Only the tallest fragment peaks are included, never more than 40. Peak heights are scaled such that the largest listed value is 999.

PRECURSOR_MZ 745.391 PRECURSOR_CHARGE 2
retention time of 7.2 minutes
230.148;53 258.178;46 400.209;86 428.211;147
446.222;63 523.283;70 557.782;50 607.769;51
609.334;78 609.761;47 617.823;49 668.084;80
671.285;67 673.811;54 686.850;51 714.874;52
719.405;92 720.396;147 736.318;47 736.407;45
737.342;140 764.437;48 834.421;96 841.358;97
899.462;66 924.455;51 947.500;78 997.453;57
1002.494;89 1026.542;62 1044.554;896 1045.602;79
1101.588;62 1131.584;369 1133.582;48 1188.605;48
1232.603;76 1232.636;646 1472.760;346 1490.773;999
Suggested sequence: [+57.0215]-SLTSPLDDTEVKK
Assignment confidence: more likely than not
Neutral mass: 1488.767 Da
Peak assignments:
230.15: a2
258.18: y2-17
428.21: b4-18
446.22: b4
557.78: y10-17^2
671.29: int. PLDDTE
834.42: y7
947.50: y8
1026.54: y9-18
1044.55: y9
1131.58: y10
1232.64: y11

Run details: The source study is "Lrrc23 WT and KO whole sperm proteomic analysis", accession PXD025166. Source species: Mus musculus. Experimental condition: material: sperm; genotype: wild type; extract: urea lysate, trypsin digest. Protease for the digest: trypsin. The measurements were made on timsTOF Pro.